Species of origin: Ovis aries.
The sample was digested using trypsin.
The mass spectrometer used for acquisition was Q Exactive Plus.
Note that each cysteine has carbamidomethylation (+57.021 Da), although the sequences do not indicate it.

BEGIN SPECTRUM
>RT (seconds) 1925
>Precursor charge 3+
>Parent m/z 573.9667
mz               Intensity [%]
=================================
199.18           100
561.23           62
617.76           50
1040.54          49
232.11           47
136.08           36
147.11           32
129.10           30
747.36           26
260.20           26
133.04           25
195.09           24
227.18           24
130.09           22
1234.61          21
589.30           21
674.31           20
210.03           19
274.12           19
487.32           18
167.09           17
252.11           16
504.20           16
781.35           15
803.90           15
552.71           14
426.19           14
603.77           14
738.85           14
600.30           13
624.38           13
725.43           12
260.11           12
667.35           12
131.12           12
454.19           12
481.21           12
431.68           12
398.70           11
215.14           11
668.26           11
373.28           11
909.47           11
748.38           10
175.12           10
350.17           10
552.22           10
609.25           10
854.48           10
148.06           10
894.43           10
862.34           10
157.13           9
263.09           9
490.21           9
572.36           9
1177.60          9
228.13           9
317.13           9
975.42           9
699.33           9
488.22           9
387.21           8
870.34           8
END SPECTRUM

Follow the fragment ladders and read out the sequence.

The precursor is at m/z 573.9667, its charge is 3+, and its neutral mass is 1718.878 Da.

y series read C-terminus first; origin at water plus a proton (19.018):
y1 147.11: +128.09 = K
y2 260.20: +113.09 = L/I
y3 373.28: +113.08 = L/I
y4 487.32: +114.04 = N
y5 624.38: +137.06 = H
y6 725.43: +101.05 = T
y7 854.48: +129.05 = E
y ion 1040.54: +186.06 = a gap that could be W, or A + D, or E + G
y ion 1177.60: +137.06 = H
y ion 1234.61: +57.01 = G
Delta (MH+ - last y): 485.28 = an unassigned stretch

b series, read from the N-terminus, beginning at a proton (1.007):
b2 227.18: +226.17 = possibly L/I + L/I
b3 387.21: +160.03 = C(+57.02)

Joining the ladders at b 387.21 and y 1234.61: 99.07 = V

Reading, N- to C-terminus: [226.17]CVGH[186.06]ETHNLLK (unresolved stretches are given as masses). L = Leu or Ile.

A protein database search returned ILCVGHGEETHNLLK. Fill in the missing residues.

226.17 = IL (calculated 226.168)
186.06 = GE (calculated 186.064)
Its calculated mass is 1718.877 Da, and the precursor gives 1718.878.

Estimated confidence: 0.99
Fragment assignments: 147.11 y(1) | 260.20 y(2) | 373.28 y(3) | 487.32 y(4) | 624.38 y(5) | 725.43 y(6) | 854.48 y(7) | 1040.54 y(9) | 1177.60 y(10) | 589.30 y(10)²⁺ | 1234.61 y(11) | 667.35 y(12)²⁺ | 747.36 y(13)²⁺ | 803.90 y(14)²⁺ | 227.18 b(2) | 387.21 b(3) | 674.31 b(12)²⁺ | 129.10 y(1)-H2O | 130.09 y(1)-NH3 | 738.85 y(13)-NH3²⁺ | 199.18 a(2) | 252.11 int. GHG | 317.13 int. CVG | 454.19 int. CVGH | 133.04 immonium C(cam)